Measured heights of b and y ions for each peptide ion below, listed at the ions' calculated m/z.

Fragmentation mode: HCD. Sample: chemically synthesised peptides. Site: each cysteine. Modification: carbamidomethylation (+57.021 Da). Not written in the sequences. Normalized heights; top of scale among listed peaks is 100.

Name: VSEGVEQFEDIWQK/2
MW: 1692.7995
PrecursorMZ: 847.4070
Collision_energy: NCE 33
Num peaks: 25
147.113 23 y1
187.108 30 b2
275.171 29 y2
316.150 6 b3
373.172 63 b4
461.251 100 y3
472.240 13 b5
483.240 2 y7++
574.335 35 y4
601.283 7 b6
611.791 2 y9++
689.362 38 y5
729.341 7 b7
797.873 2 y13++
818.404 44 y6
876.410 3 b8
965.473 76 y7
1093.531 38 y8
1120.479 6 b10
1222.574 96 y9
1233.563 4 b11
1321.642 13 y10
1378.664 38 y11
1507.706 9 y12
1594.738 6 y13

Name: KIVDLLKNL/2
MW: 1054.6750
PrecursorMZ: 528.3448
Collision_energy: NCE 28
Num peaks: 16
242.186 35 b2
246.145 54 y2
341.255 16 b3
374.240 47 y3
405.776 5 b7++
456.282 23 b4
462.797 41 b8++
487.324 19 y4
569.366 32 b5
600.408 25 y5
682.450 82 b6
715.435 34 y6
810.545 73 b7
814.503 100 y7
924.588 5 b8
927.587 40 y8

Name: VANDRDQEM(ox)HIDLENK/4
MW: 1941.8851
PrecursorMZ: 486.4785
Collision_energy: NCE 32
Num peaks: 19
147.113 26 y1
171.113 24 b2
261.156 52 y2
390.198 5 y3
434.730 14 y7++
503.282 16 y4
508.247 9 y8++
515.244 6 y12+++
553.586 2 y13+++
561.586 1 b14+++
591.600 52 y14+++
606.757 2 b10++
615.279 100 y15+++
618.309 40 y5
694.312 2 y11++
720.812 3 b12++
731.393 26 y6
829.876 2 y13++
868.452 12 y7

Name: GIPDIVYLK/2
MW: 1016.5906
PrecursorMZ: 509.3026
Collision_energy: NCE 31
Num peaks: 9
147.113 16 y1
171.113 5 b2
260.197 5 y2
423.260 10 y3
424.250 100 y7++
522.329 9 y4
635.413 16 y5
750.440 21 y6
847.492 30 y7

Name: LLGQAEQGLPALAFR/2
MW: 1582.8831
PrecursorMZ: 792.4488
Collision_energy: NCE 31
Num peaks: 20
175.119 20 y1
227.175 28 b2
284.197 4 b3
322.187 8 y2
393.224 14 y3
412.255 6 b4
483.293 4 b5
506.309 5 y4
612.335 2 b6
674.398 100 y6
735.907 3 y14++
740.394 3 b7
787.482 9 y7
797.415 6 b8
844.504 45 y8
910.499 6 b9
972.562 30 y9
1101.605 28 y10
1172.642 28 y11
1357.722 13 y13

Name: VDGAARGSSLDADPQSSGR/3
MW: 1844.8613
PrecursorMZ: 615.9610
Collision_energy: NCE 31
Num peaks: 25
175.119 4 y1
215.103 16 b2
272.124 5 b3
316.162 73 y6++
319.172 3 y3
373.675 7 y7++
406.204 21 y4
515.252 12 b11++
534.263 13 y5
570.299 5 b6
608.284 5 b13++
610.281 4 y12++
631.316 100 y6
714.353 4 b8
746.343 17 y7
752.361 4 y15++
801.385 8 b9
816.390 37 y17++
817.380 20 y8
873.904 35 y18++
914.469 5 b10
932.407 8 y9
1029.496 11 b11
1100.533 6 b12
1215.560 26 b13

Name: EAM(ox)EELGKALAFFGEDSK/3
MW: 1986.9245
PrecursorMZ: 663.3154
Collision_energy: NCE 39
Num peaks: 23
147.113 24 y1
201.087 11 b2
234.145 100 y2
341.656 2 y6++
348.122 12 b3
349.172 47 y3
477.165 5 b4
478.214 16 y4
535.236 99 y5
606.208 5 b5
606.817 2 y11++
635.327 2 y12++
682.304 100 y6
719.292 2 b6
829.373 57 y7
894.430 5 y16++
900.410 52 y8
904.408 2 b8
921.417 2 b17++
975.445 5 b9
1013.494 18 y9
1084.531 22 y10
1269.647 6 y12

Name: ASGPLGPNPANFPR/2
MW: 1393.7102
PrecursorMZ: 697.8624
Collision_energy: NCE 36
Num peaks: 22
159.076 1 b2
175.119 6 y1
216.098 2 b3
272.172 16 y2
313.151 4 b4
419.240 9 y3
426.235 3 b5
456.738 4 y8++
483.256 3 b6
485.249 3 y9++
533.283 7 y4
541.791 1 y10++
590.317 7 y11++
604.320 4 y5
618.828 2 y12++
701.373 62 y6
815.416 10 y7
912.469 100 y8
969.490 100 y9
1082.574 19 y10
1179.627 3 y11
1236.648 2 y12

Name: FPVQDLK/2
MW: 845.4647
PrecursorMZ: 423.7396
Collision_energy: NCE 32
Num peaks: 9
147.113 54 y1
245.128 19 b2
260.197 91 y2
350.205 100 y6++
375.224 11 y3
503.282 45 y4
587.282 18 b5
602.351 57 y5
699.404 66 y6

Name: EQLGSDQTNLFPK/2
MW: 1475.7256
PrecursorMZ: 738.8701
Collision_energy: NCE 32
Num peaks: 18
147.113 14 y1
244.166 100 y2
258.108 71 b2
371.193 8 b3
391.234 42 y3
424.237 1 y7++
428.214 1 b4
504.318 7 y4
610.320 3 y11++
618.361 11 y5
630.273 1 b6
719.409 18 y6
847.467 13 y7
962.494 21 y8
1049.526 22 y9
1086.506 2 b10
1106.548 75 y10
1219.632 42 y11

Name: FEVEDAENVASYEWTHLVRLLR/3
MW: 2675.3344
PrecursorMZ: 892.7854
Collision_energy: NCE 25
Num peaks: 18
175.119 2 y1
277.118 100 b2
376.187 23 b3
505.229 10 b4
620.256 5 b5
691.293 4 b6
743.420 3 y11++
786.936 7 y12++
820.336 2 b7
822.454 20 y13++
871.989 9 y14++
929.010 17 y15++
993.531 20 y16++
1029.050 16 y17++
1033.447 3 b9
1086.563 25 y18++
1151.085 30 y19++
1200.619 22 y20++

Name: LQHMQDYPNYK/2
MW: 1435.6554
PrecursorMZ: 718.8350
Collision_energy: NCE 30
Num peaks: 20
147.113 10 y1
242.150 10 b2
310.176 17 y2
379.209 35 b3
424.219 6 y3
510.249 8 b4
521.272 49 y4
564.251 1 b9++
598.264 100 y9++
638.308 5 b5
662.293 5 y10++
684.335 39 y5
753.335 19 b6
799.362 12 y6
916.398 22 b7
927.421 21 y7
1058.461 37 y8
1127.494 8 b9
1195.520 29 y9
1290.557 1 b10